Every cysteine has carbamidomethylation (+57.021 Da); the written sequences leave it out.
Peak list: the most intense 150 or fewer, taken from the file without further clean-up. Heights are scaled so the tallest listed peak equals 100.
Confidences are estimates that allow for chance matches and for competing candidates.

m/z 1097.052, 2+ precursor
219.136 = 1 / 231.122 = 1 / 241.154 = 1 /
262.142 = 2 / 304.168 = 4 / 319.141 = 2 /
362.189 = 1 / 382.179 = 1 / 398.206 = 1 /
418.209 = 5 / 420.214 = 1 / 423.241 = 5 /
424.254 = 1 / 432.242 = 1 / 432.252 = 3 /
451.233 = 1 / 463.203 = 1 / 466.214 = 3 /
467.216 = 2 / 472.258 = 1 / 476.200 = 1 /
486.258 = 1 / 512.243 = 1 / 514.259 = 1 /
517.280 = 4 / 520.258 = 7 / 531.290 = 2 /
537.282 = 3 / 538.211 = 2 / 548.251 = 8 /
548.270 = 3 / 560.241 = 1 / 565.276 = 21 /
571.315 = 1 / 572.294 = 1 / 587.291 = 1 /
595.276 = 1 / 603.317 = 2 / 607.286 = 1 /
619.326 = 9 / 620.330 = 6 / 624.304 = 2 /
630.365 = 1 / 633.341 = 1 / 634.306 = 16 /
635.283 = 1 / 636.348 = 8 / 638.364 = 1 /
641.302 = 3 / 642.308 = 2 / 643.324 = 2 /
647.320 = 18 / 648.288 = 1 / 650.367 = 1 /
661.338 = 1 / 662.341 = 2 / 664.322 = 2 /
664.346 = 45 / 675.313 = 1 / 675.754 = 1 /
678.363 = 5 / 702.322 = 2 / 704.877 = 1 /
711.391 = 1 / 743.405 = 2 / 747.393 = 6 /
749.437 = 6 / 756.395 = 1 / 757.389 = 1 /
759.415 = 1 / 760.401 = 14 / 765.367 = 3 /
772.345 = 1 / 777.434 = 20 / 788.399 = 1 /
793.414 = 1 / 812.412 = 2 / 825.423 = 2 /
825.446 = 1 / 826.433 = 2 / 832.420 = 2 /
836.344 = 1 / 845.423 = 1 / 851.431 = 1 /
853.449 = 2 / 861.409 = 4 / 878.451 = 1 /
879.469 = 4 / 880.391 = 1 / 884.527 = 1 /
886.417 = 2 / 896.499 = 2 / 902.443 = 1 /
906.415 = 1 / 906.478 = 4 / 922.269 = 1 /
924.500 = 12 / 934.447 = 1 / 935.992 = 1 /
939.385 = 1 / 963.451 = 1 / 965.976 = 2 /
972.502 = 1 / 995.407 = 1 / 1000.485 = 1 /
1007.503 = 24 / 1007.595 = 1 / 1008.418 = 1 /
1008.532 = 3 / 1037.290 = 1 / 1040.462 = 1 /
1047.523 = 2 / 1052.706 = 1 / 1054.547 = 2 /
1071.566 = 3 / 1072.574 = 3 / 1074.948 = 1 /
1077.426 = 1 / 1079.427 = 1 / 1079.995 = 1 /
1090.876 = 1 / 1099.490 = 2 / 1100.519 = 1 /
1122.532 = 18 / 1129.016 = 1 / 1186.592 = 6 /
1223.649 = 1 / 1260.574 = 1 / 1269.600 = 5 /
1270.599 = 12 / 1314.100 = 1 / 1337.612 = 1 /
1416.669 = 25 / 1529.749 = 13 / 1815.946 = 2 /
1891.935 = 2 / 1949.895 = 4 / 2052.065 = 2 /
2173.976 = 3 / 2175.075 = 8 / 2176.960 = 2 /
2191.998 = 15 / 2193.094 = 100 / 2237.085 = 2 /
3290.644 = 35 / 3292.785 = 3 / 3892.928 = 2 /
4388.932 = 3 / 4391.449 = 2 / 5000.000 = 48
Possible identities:
1. VFGFNVIFFDPYLSDGIDK	99%
Share of listed intensity explained: 56%
Measured neutral mass: 2192.089 Da
Stretches of unproven order: F2-G3, P11-Y12, S14-D15, G16-I17, D18-K19
Interpreted peaks: {"262.142": "y2", "304.168": "b3", "319.141": "GFN internal", "418.209": "GFNV internal", "423.241": "a4", "432.242": "y4", "451.233": "b4", "537.282": "a5", "548.251": "b5-NH3", "565.276": "b5", "634.306": "y6", "636.348": "a6", "647.320": "b6-NH3", "664.346": "b6", "747.393": "y7", "749.437": "a7", "759.415": "b7-H2O", "760.401": "b7-NH3", "777.434": "b7", "896.499": "a8", "906.478": "b8-H2O", "924.500": "b8", "1007.503": "y9", "1047.523": "y18++", "1054.547": "b9-NH3", "1071.566": "b9", "1072.574": "b9 M+1", "1122.532": "y10", "1186.592": "b10", "1269.600": "y11", "1416.669": "y12", "1529.749": "y13", "2193.094": "prec"}

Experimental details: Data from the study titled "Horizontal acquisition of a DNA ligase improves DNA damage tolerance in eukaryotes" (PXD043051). Species of origin: Adineta vaga. Conditions of this sample: material: whole animal soluble protein extract. Digestion: trypsin. What were the spectra measured on? timsTOF Pro.